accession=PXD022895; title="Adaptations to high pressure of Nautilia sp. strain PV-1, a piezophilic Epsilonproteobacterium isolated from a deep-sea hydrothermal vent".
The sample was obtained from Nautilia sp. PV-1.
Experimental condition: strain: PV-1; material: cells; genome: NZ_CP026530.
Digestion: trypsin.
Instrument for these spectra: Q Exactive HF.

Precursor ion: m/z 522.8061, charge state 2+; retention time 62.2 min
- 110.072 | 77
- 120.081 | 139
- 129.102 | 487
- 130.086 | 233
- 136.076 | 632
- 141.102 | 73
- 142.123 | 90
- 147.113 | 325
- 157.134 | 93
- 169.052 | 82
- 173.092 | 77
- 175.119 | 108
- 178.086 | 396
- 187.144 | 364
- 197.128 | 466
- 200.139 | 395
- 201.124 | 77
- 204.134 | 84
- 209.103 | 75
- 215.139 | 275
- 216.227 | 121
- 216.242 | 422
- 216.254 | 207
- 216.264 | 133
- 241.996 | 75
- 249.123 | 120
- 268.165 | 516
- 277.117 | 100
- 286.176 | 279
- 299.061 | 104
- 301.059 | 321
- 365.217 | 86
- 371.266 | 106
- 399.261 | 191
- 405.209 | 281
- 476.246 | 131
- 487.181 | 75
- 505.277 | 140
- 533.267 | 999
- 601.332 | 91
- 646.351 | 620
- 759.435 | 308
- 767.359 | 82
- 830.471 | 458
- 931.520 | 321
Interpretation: ITALIGASGGGK
Posterior probability: 99%
PTMs: none
Molecular formula: C45H81N13O15
Theoretical neutral mass: 1043.5975 Da
Error: +0.1 ppm
Backbone bonds with an ion: 9 of 11
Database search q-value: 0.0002
From protein: Transporter (NAMH_1742, B9L6X8)
Explained peaks: {"y1-H2O": 129.102, "y1-NH3": 130.086, "y1": 147.113, "internal TA": 173.092, "a2": 187.144, "b2-H2O": 197.128, "y2": 204.134, "b2": 215.139, "b3-H2O": 268.165, "b3": 286.176, "a4": 371.266, "b4": 399.261, "y5": 405.209, "y6": 476.246, "y7": 533.267, "y8": 646.351, "y9": 759.435, "y10": 830.471, "y11": 931.520}